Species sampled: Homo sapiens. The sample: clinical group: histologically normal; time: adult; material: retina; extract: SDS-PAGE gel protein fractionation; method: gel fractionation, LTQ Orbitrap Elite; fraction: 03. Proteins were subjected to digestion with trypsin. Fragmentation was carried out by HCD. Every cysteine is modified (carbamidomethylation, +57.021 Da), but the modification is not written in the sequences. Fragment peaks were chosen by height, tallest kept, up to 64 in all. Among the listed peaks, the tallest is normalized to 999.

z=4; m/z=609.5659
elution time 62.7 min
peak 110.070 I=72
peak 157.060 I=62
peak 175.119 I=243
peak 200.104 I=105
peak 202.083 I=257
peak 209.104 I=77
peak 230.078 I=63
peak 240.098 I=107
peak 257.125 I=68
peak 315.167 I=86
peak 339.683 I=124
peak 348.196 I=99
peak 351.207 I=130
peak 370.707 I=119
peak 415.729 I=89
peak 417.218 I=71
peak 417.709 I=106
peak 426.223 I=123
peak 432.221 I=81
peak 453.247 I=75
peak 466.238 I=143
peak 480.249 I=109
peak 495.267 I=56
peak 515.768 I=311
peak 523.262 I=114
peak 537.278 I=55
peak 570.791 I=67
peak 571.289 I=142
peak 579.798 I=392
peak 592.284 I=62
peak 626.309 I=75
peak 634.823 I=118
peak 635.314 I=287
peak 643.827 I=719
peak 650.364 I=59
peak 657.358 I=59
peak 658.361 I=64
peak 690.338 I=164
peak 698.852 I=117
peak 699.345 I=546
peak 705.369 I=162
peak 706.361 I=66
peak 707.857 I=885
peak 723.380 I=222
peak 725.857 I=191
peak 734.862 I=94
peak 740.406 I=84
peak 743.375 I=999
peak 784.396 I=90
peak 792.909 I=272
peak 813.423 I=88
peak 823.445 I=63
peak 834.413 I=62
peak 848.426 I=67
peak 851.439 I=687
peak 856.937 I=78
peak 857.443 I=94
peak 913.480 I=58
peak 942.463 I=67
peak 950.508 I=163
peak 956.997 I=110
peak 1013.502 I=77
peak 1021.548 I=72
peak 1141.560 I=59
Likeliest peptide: SNLAHSLQVAQQQAEELRQER [confident]
Modified residues: none; Elemental formula: C100H167N35O36; Source protein: Rootletin (CROCC, Q5TZA2); Species: Homo sapiens; Residues the ladder does not order: S1-N2, A4-H5, L17-R18, Q19-E20
Peaks accounted for:
peak 110.070 I=72 immonium H
peak 157.060 I=62 unassigned
peak 175.119 I=243 y1
peak 200.104 I=105 internal-AQ
peak 202.083 I=257 b2
peak 209.104 I=77 internal-AH
peak 230.078 I=63 unassigned
peak 240.098 I=107 unassigned
peak 257.125 I=68 internal-QQ
peak 315.167 I=86 b3
peak 339.683 I=124 unassigned
peak 348.196 I=99 unassigned
peak 351.207 I=130 y5++
peak 370.707 I=119 unassigned
peak 415.729 I=89 y6++
peak 417.218 I=71 b8-H2O++
peak 417.709 I=106 b8-NH3++
peak 426.223 I=123 b8++
peak 432.221 I=81 y3
peak 453.247 I=75 unassigned
peak 466.238 I=143 internal-HSLQ
peak 480.249 I=109 y7++
peak 495.267 I=56 a5
peak 515.768 I=311 y8++
peak 523.262 I=114 b5
peak 537.278 I=55 unassigned
peak 570.791 I=67 y9-H2O++
peak 571.289 I=142 unassigned
peak 579.798 I=392 y9++
peak 592.284 I=62 b6-H2O
peak 626.309 I=75 unassigned
peak 634.823 I=118 y10-H2O++
peak 635.314 I=287 y10-NH3++
peak 643.827 I=719 y10++
peak 650.364 I=59 unassigned
peak 657.358 I=59 unassigned
peak 658.361 I=64 unassigned
peak 690.338 I=164 unassigned
peak 698.852 I=117 y11-H2O++
peak 699.345 I=546 y11-NH3++
peak 705.369 I=162 b7-H2O
peak 706.361 I=66 unassigned
peak 707.857 I=885 y11++
peak 723.380 I=222 b7
peak 725.857 I=191 unassigned
peak 734.862 I=94 y12-NH3++
peak 740.406 I=84 unassigned
peak 743.375 I=999 y12++
peak 784.396 I=90 y13-NH3++
peak 792.909 I=272 y13++
peak 813.423 I=88 y6-NH3
peak 823.445 I=63 a8
peak 834.413 I=62 b8-NH3
peak 848.426 I=67 y14-NH3++
peak 851.439 I=687 b8
peak 856.937 I=78 y14++
peak 857.443 I=94 y14++ isotope
peak 913.480 I=58 y15++
peak 942.463 I=67 y7-NH3
peak 950.508 I=163 b9
peak 956.997 I=110 y16++
peak 1013.502 I=77 y8-NH3
peak 1021.548 I=72 b10
peak 1141.560 I=59 y9-NH3